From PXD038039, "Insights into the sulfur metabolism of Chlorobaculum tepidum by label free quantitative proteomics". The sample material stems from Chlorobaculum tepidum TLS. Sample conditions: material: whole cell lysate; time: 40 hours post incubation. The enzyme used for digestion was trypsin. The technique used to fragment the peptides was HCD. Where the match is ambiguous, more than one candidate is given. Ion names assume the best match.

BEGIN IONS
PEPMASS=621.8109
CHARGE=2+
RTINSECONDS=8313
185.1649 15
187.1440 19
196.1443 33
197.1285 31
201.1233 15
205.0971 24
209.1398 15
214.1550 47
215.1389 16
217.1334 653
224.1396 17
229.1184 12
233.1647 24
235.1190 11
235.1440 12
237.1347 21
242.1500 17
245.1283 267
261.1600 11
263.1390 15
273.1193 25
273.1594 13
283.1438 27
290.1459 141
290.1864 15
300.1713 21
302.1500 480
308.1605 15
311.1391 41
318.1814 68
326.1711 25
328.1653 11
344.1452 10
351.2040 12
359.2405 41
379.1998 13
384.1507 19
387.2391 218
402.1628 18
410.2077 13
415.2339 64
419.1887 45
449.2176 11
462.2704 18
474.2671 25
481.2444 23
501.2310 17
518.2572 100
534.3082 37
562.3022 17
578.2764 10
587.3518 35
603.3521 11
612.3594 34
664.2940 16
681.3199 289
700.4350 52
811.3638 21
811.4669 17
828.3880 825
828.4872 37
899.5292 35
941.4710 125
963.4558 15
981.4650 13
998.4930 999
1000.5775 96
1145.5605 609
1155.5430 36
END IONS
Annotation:
y(2) +DR 290.1459
y(3) +E 419.1887
y(4) +V 518.2572
y(5) +Y 681.3199
y(6) +F 828.3880
y(7) +I 941.4710
y(8) +G 998.4930
y(9) +F 1145.5605
b(2) +PF 245.1283
b(3) +G 302.1500
b(4) +I 415.2339
b(5) +F 562.3022
y(2)-NH3 273.1193
y(3)-NH3 402.1628
y(4)-NH3 501.2310
y(5)-NH3 664.2940
y(6)-NH3 811.3638
y(8)-NH3 981.4650
a(2) 217.1334
a(4) 387.2391
a(5) 534.3082
int VE-CO 201.1233
int FG 205.0971
int VE 229.1184
int IF-CO 233.1647
int YV-CO 235.1440
int IF 261.1600
int YV 263.1390
int FY-CO 283.1438
int FY 311.1391
int FGI 318.1814
int VED 344.1452
int FYV 410.2077
int GIFY 481.2444
Possible peptides:
  PFGIFYVEDR (prob. 0.99)
Mods: none | Precursor error: -0.7 ppm | Intensity explained: 86% | Backbone bonds with an ion: 8 of 9 | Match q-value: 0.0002 | Taxon: Chlorobaculum tepidum | Neutral mass: 1241.607 Da